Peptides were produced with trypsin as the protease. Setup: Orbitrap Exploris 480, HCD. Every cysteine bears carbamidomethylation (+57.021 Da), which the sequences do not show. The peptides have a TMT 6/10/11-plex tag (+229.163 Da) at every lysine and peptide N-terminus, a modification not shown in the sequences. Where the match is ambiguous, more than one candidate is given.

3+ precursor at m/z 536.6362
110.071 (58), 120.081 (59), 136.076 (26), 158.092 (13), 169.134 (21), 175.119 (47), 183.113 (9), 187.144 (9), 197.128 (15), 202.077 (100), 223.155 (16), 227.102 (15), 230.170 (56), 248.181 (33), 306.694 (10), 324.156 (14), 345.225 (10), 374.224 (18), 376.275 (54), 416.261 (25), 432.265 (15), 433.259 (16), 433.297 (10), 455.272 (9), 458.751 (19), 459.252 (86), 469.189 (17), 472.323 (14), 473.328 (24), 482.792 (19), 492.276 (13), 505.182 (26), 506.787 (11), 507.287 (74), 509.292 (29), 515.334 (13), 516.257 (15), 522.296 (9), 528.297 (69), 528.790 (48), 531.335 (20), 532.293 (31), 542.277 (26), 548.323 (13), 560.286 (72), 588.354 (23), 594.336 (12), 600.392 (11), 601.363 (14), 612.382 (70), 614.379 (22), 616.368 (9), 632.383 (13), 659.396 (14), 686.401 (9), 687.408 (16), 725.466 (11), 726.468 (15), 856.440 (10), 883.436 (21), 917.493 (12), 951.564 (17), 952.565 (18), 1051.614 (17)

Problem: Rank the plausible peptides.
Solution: GDGTPPELPVAGLR
Confidence: good

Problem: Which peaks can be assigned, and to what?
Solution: 175.12 is y1, 345.23 is y3, 416.26 is y4, 515.33 is y5, 612.38 is y6, 306.69 is y6++, 725.47 is y7, 951.56 is y9, 560.29 is b4, 883.44 is b7, 158.09 is y1-NH3, 542.28 is b4-H2O, 374.22 is a2, 532.29 is a4, 324.16 is internal PPE, 230.17 is intact tag, 952.57 is y9 isotope

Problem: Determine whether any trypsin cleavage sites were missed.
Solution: No missed sites.